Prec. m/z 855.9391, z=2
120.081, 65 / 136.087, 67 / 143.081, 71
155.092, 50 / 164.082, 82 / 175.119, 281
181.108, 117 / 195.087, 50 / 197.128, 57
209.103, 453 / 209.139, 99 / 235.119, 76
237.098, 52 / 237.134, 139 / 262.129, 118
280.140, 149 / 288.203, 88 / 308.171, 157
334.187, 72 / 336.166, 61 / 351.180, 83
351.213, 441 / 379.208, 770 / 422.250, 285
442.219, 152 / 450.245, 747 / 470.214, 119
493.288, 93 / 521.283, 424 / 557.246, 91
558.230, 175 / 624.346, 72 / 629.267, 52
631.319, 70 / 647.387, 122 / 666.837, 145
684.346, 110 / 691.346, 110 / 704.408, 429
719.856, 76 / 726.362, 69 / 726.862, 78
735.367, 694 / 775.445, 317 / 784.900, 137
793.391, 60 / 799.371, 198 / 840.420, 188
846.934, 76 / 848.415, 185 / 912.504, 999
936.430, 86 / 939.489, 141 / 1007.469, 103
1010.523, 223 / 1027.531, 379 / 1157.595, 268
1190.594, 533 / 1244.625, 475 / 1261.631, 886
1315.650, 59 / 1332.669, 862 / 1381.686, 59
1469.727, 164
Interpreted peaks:
m/z 143.081: b2
m/z 175.119: y1
m/z 181.108: internal HA-CO
m/z 197.128: internal PV
m/z 209.103: internal HA
m/z 209.139: internal VH-CO
m/z 237.134: internal VH
m/z 280.140: internal HAA
m/z 288.203: y2
m/z 308.171: internal AVH
m/z 351.213: a4
m/z 379.208: b4
m/z 422.250: a5
m/z 450.245: b5
m/z 493.288: a6
m/z 521.283: b6
m/z 631.319: y11++
m/z 647.387: y5
m/z 666.837: y12++
m/z 684.346: b7
m/z 704.408: y6
m/z 726.362: y13-H2O++
m/z 726.862: y13-H2O++ M+1
m/z 735.367: y13++
m/z 775.445: y7
m/z 784.900: y14++
m/z 799.371: b8
m/z 846.934: precursor-H2O++
m/z 912.504: y8
m/z 936.430: b9
m/z 1007.469: b10
m/z 1027.531: y9
m/z 1190.594: y10
m/z 1261.631: y11
m/z 1315.650: y12-NH3
m/z 1332.669: y12
m/z 1469.727: y13
Top candidate: AAVHAAYDHAGPVYLR
Conf.: 99%
Modified residues: none
Molecular formula: C78H115N23O21
Theoretical neutral mass: 1709.8638 Da
Error: -0.1 ppm
Matched intensity: 77%
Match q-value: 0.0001
From protein: 1-deoxy-D-xylulose-5-phosphate synthase (dxs_1, C7GFA2)
Protein positions: 149-164
Protein's organism: Roseburia intestinalis
Observed mass: 1709.864 Da

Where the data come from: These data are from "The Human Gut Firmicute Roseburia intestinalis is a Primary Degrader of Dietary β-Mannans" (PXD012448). The specimen is from Roseburia intestinalis L1-82. Conditions of this sample: strain: L1-82; genome: PRJNA30005; medium: YCFA with 0.5% glucose; time: mid-exponential phase. Proteins were proteolysed with trypsin. Instrument = Q Exactive; fragmentation = HCD.